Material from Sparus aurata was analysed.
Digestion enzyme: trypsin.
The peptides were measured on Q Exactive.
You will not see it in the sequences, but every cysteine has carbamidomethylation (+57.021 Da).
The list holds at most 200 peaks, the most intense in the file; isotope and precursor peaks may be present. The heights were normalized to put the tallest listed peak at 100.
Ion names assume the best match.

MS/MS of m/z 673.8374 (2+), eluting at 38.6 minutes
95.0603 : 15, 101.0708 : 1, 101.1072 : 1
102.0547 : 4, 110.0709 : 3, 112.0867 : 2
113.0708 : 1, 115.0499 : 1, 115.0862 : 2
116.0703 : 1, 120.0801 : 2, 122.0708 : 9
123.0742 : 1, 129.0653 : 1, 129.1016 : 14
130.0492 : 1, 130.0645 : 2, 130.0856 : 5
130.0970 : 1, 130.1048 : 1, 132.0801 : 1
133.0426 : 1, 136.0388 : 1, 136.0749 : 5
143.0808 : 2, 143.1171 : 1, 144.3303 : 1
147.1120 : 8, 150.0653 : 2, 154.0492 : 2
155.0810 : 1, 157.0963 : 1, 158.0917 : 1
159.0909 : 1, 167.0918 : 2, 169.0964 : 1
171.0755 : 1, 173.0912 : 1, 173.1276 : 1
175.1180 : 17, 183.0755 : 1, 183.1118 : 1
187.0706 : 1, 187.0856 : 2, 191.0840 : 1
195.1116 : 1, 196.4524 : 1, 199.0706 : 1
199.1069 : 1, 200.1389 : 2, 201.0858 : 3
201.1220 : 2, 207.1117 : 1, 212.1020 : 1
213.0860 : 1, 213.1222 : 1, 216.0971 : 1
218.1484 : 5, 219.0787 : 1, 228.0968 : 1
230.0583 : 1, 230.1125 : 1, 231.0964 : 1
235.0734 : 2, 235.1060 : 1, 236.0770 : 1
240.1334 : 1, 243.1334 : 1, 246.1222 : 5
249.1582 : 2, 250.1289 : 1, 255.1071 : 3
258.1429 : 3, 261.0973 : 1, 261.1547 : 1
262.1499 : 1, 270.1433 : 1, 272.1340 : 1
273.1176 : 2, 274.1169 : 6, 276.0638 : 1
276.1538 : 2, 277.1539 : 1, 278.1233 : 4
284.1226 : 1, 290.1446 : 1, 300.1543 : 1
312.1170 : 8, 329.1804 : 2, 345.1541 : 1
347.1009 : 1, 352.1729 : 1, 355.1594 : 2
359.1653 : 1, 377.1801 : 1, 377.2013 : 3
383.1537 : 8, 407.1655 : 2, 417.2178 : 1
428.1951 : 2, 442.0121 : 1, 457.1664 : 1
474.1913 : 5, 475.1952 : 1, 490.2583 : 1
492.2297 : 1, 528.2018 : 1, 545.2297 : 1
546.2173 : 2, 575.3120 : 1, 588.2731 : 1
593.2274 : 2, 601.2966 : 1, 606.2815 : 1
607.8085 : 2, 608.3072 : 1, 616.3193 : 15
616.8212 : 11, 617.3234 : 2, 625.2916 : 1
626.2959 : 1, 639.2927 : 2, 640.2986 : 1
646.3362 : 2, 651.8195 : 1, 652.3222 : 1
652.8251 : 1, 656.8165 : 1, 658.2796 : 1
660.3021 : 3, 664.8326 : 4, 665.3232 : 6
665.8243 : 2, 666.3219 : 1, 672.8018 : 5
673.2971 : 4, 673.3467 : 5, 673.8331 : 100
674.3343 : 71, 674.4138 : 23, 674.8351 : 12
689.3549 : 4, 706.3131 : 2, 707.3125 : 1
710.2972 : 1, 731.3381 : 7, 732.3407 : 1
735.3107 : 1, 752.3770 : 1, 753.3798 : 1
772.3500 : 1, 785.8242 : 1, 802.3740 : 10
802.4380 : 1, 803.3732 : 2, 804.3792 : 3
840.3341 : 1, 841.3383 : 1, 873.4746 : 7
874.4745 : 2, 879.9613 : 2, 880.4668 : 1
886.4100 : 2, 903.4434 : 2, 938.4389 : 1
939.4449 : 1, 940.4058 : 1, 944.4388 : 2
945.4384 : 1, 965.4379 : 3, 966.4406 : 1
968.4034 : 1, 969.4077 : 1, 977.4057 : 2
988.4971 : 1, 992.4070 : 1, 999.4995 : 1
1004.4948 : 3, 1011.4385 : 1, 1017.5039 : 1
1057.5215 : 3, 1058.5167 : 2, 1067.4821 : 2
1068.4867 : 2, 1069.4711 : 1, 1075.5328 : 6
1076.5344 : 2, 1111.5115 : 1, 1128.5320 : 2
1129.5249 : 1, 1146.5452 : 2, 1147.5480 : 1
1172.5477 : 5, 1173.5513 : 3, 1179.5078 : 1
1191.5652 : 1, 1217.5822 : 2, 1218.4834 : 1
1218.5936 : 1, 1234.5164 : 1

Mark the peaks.
- 175.1180: y1
- 290.1446: y2
- 575.3120: y5
- 689.3549: y6
- 802.4380: y7
- 873.4746: y8
- 988.4971: y9
- 1075.5328: y10
- 616.3193: y11(2+)
- 272.1340: b2
- 359.1653: b3
- 474.1913: b4
- 545.2297: b5
- 772.3500: b7
- 944.4388: b9
- 1057.5215: b10
- 1172.5477: b11
- 158.0917: y1-NH3
- 273.1176: y2-NH3
- 607.8085: y11-NH3(2+)
- 255.1071: b2-NH3
- 457.1664: b4-NH3
- 528.2018: b5-NH3
- 428.1951: b8-H2O(2+)
- 664.8326: parent-H2O(2+)
- 665.3232: parent-NH3(2+)
- 673.8331: parent(2+)
- 300.1543: int. DAL
- 329.1804: int. LNT
- 112.0867: imm. R-NH3
- 475.1952: b4 iso1
- 608.3072: y11-NH3(2+) iso1
- 616.8212: y11(2+) iso1
- 617.3234: y11(2+) iso2
- 665.8243: parent-NH3(2+) iso1
- 666.3219: parent-NH3(2+) iso2
- 674.3343: parent(2+) iso1
- 674.8351: parent(2+) iso2
- 874.4745: y8 iso1
- 945.4384: b9 iso1
- 1058.5167: b10 iso1
- 1076.5344: y10 iso1
- 1173.5513: b11 iso1

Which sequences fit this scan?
{"DRSDALNTAIDR": 0.99}

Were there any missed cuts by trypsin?
1 missed, following R2.